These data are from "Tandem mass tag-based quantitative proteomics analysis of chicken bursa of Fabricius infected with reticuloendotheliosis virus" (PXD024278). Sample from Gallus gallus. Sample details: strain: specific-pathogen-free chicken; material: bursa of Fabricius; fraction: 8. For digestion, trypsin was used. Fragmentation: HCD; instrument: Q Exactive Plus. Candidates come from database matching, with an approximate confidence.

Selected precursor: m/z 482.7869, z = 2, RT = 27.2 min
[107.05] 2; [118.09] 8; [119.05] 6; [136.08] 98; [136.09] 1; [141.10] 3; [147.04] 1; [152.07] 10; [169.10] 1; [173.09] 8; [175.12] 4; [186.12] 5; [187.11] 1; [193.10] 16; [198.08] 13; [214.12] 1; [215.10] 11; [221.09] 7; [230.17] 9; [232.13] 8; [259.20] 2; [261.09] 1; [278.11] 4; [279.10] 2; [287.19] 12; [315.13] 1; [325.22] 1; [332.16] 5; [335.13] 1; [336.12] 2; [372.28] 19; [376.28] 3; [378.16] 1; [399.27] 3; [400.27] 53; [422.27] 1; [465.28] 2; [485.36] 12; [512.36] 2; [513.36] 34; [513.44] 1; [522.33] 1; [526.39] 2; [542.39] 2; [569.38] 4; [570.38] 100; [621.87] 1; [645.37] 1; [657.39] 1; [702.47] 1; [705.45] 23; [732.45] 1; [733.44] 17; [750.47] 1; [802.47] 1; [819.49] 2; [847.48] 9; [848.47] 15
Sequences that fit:
* [+229.1629]-GLIGYNV (0.50)
* [+229.1629]-GLLGYNV (0.50)
Marked peaks for the leading candidate:
118.09  y1
136.08  imm. Y
193.10  internal-GY-CO
214.12  y2-H2O
215.10  y2-NH3
221.09  internal-GY
230.17  tag ion
232.13  y2
259.20  a1
278.11  internal-YN
287.19  b1
335.13  internal-GYN
372.28  a2
378.16  y3-NH3
400.27  b2
485.36  a3
513.36  b3
542.39  a4
570.38  b4
705.45  a5
733.44  b5
819.49  a6
847.48  b6